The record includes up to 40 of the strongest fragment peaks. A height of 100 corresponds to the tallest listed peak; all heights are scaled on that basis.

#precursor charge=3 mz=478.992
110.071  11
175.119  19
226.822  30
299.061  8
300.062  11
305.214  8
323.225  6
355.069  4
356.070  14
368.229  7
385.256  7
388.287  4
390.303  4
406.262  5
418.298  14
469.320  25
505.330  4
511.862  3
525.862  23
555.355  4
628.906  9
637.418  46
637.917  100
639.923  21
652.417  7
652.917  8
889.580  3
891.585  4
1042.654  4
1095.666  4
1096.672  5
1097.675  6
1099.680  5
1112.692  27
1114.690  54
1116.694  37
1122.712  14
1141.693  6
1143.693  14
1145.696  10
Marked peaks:
y1: 175.119
y3: 385.256
b1: 406.262
b2: 505.330
b3^2+: 469.320
b4^2+: 525.862
y3-NH3: 368.229
cleaved tag: 305.214
Top hit: (tmtpro)-TVK(tmtpro)LPLR
Estimated confidence: 95%
Lower-ranked matches: none close
Modifications: a TMTpro tag on the N-terminus and a TMTpro tag on K3
Formula: C54[13C]14H121N13[15N]4O15
Monoisotopic mass: 1433.9579 Da
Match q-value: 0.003
Order taken from the database: P5-L6

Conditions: For digestion, trypsin was used. The instrument used was Orbitrap Fusion Lumos.